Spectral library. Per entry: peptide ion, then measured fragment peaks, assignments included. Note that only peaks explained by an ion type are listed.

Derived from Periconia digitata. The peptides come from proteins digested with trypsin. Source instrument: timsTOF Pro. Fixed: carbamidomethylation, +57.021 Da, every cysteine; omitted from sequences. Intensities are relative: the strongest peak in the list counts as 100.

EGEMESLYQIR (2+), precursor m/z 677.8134
316.1090 = 9 b3
416.2550 = 10 y3
447.1510 = 7 b4
558.1820 = 13 b5-H2O
562.2960 = 4 y4-NH3
576.1890 = 9 b5
579.3170 = 60 y4
645.2200 = 4 b6-H2O
692.4020 = 33 y5
748.3140 = 4 a7
758.2930 = 9 b7-H2O
762.3960 = 2 y6-NH3
776.2950 = 3 b7
779.4370 = 100 y6
890.4730 = 8 y7-H2O
908.4770 = 57 y7
1039.5170 = 32 y8
1049.4150 = 4 b9-H2O
Match confidence: near certain